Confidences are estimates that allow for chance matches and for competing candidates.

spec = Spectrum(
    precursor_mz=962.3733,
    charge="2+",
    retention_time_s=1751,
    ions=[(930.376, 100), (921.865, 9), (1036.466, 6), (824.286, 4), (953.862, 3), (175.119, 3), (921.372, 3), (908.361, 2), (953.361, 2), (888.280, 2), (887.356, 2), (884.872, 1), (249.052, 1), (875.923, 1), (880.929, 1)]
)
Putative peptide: NTVM(+15.99)EC(+57.02)DAC(+57.02)GMQQSVR plus a sodium ion in place of a proton (+21.982 Da), site not determined
Reliability: 0.40
Also possible: n/a
Assignments:
175.119 → y1+ +R
1036.466 → y9+
888.280 → b7+
824.286 → b7-CH4SO+
930.376 → p-CH4SO++
953.361 → p-H2O++
953.862 → p-NH3++

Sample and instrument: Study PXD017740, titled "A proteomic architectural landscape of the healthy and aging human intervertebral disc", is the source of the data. The sample was prepared from Homo sapiens. Spatial proteomics of human lumbar intervertebral discs from a young and an aged cadaver, sampling 11 locations (outer and inner annulus fibrosus, nucleus pulposus and transition zone) across three disc levels to build a reference proteome and describe age-related changes. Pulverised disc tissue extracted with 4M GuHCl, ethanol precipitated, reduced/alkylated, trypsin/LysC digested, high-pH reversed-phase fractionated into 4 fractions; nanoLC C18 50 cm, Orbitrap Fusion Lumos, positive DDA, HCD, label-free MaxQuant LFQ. Conditions of this sample: material: intervertebral disc; extract: 4M guanidine hydrochloride extract, tryptic peptides; fraction: high pH reversed-phase fraction 2. Proteins were subjected to digestion with trypsin. The spectra come from Orbitrap Fusion Lumos, and fragmentation was by HCD.